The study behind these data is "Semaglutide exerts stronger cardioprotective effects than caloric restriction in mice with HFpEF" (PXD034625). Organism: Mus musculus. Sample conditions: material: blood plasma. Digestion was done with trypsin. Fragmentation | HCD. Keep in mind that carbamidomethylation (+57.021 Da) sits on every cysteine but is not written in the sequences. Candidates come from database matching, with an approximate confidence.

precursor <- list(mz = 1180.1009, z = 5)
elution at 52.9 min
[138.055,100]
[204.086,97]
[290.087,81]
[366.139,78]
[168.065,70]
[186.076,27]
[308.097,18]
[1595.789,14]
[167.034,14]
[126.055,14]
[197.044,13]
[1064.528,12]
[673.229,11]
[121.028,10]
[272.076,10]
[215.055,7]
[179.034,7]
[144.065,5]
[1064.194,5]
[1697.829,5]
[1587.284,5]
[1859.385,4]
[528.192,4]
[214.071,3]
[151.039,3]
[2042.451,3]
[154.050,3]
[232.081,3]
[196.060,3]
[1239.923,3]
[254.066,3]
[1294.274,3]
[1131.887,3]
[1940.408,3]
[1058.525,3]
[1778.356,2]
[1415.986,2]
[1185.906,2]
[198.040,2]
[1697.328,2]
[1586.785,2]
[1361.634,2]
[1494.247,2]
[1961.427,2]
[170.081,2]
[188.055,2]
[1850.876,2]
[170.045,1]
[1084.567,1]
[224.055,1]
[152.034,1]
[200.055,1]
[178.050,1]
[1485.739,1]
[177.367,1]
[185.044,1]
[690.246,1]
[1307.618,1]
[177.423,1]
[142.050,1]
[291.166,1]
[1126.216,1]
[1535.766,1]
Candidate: unassigned
Measured neutral mass: 5895.468 Da